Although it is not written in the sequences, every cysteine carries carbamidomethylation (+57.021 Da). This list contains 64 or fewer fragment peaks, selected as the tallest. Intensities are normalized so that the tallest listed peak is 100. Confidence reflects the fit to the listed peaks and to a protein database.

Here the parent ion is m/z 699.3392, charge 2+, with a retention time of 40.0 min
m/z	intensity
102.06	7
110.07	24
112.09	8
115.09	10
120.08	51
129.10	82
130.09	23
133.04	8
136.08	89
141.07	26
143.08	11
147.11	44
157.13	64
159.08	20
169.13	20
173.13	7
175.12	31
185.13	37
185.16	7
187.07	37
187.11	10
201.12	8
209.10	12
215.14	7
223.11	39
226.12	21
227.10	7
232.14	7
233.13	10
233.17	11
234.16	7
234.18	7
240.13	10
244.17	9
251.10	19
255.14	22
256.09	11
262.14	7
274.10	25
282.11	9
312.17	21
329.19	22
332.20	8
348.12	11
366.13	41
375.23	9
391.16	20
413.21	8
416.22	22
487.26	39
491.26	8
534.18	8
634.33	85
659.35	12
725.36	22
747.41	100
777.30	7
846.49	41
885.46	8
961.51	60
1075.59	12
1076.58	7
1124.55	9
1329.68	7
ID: ADSYDVLFASGPR
P(correct): 0.99
Molecular formula: C62H92N16O21
What each peak is:
102.06	7	unassigned
110.07	24	unassigned
112.09	8	Imm-R-NH3
115.09	10	unassigned
120.08	51	Imm-F
129.10	82	unassigned
130.09	23	unassigned
133.04	8	unassigned
136.08	89	Imm-Y
141.07	26	unassigned
143.08	11	unassigned
147.11	44	unassigned
157.13	64	unassigned
159.08	20	a2
169.13	20	unassigned
173.13	7	unassigned
175.12	31	y1
185.13	37	unassigned
185.16	7	unassigned
187.07	37	b2
187.11	10	unassigned
201.12	8	unassigned
209.10	12	unassigned
215.14	7	unassigned
223.11	39	internal-SY-CO
226.12	21	unassigned
227.10	7	unassigned
232.14	7	unassigned
233.13	10	unassigned
233.17	11	unassigned
234.16	7	unassigned
234.18	7	unassigned
240.13	10	unassigned
244.17	9	unassigned
251.10	19	internal-SY
255.14	22	y2-NH3
256.09	11	b3-H2O
262.14	7	unassigned
274.10	25	b3
282.11	9	unassigned
312.17	21	y3-NH3
329.19	22	y3
332.20	8	unassigned
348.12	11	internal-DSY-H2O
366.13	41	internal-DSY
375.23	9	unassigned
391.16	20	unassigned
413.21	8	unassigned
416.22	22	y4
487.26	39	y5
491.26	8	unassigned
534.18	8	b5-H2O
634.33	85	y6
659.35	12	unassigned
725.36	22	unassigned
747.41	100	y7
777.30	7	unassigned
846.49	41	y8
885.46	8	unassigned
961.51	60	y9
1075.59	12	unassigned
1076.58	7	unassigned
1124.55	9	unassigned
1329.68	7	unassigned

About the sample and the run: The sample was sourced from Homo sapiens. Conditions of this sample: material: lung tissue; clinical group: lung squamous cell carcinoma tumor; method: label-free LC-MS/MS, Q Exactive, basic reversed-phase fractionation; fraction: bRPLC fraction 03. Fragmentation used: HCD.